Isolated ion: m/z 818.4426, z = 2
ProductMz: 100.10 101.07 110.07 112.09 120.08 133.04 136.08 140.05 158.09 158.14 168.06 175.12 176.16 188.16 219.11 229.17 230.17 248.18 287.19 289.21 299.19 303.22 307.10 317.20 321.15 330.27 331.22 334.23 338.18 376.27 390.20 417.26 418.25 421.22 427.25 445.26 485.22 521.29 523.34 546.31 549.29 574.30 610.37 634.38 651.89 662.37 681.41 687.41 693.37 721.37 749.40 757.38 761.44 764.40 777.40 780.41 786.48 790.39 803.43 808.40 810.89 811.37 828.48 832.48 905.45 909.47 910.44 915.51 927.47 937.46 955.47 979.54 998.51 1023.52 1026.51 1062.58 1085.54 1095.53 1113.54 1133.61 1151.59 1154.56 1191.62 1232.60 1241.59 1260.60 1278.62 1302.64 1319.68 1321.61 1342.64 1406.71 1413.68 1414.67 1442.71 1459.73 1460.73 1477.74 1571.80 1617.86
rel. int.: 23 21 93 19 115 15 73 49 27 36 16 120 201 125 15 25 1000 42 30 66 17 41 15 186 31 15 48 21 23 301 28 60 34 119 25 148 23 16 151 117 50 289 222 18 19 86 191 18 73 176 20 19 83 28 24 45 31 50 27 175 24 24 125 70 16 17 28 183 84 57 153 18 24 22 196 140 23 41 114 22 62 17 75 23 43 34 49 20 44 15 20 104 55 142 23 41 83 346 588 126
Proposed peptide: (tmt)-SQEFSFASFK(tmt) (confidence 0.99)
Mods: a TMT 6/10/11-plex tag on the N-terminus and a TMT 6/10/11-plex tag on K10; Chemical formula: C71[13C]8H116N14[15N]2O21; Error: -0.2 ppm; Intensity explained: 56%; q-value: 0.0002; Species: Nematostella vectensis; Measured neutral mass: 1634.871 Da; Residues the ladder does not order: none
Fragment matches: 230.17 = tag ion, 376.27 = y1, 574.30 = b3, 610.37 = y3, 1026.51 = b7, 681.41 = y4, 317.20 = b1, 915.51 = y6, 721.37 = b4, 808.40 = b5, 955.47 = b6, 523.34 = y2, 445.26 = b2, 1062.58 = y7, 828.48 = y5, 546.31 = a3, 120.08 = imm F, 1113.54 = b8, 927.47 = a6, 1191.62 = y8, 693.37 = a4, 289.21 = a1, 417.26 = a2, 937.46 = b6-H2O, 790.39 = b5-H2O, 780.41 = a5, 1319.68 = y9, 1095.53 = b8-H2O, 1260.60 = b9, 427.25 = b2-H2O, 998.51 = a7, 1232.60 = a9, 1085.54 = a8, 101.07 = imm Q, 1302.64 = y9-NH3, 219.11 = FA internal

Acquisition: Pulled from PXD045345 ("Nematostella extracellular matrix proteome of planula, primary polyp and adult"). Source species: Nematostella vectensis. The sample: material: decellularized mesoglea (extracellular matrix). The protease here was trypsin. The mass spectrometer was Q Exactive.